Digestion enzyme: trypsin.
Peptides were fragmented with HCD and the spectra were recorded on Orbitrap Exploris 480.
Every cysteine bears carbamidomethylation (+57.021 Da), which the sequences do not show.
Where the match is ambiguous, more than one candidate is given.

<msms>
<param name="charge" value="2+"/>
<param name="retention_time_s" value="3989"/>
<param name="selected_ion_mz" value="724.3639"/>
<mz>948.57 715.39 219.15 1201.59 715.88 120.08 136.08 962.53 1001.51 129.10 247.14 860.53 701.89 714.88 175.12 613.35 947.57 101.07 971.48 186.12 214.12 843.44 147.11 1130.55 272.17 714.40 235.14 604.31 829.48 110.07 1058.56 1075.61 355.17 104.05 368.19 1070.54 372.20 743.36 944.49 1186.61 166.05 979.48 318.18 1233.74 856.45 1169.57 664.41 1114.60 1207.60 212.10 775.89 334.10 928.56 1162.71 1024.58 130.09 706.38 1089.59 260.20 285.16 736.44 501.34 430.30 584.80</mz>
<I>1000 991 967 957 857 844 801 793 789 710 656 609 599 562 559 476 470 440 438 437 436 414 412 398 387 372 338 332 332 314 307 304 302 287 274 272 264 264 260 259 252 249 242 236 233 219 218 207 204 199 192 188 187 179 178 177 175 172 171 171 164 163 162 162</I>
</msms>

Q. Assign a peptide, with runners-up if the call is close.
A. FVAEGTETPMIPR
ID confidence: 99%
Could also be: none

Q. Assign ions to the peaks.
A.
104.05	immonium M
120.08	immonium F
175.12	y1+
219.15	a2+
247.14	b2+
272.17	y2+
318.18	b3+
613.35	y5+
714.40	y6+
843.44	y7+
944.49	y8+
1001.51	y9+
1130.55	y10+
1201.59	y11+
Probably co-isolated: QIHVDLPDLNER (2+, m/z 724.88): b6+ 706.38, y6+ 743.36, y7+ 856.45, y8+ 971.48, y9+ 1070.54, y10+ 1207.60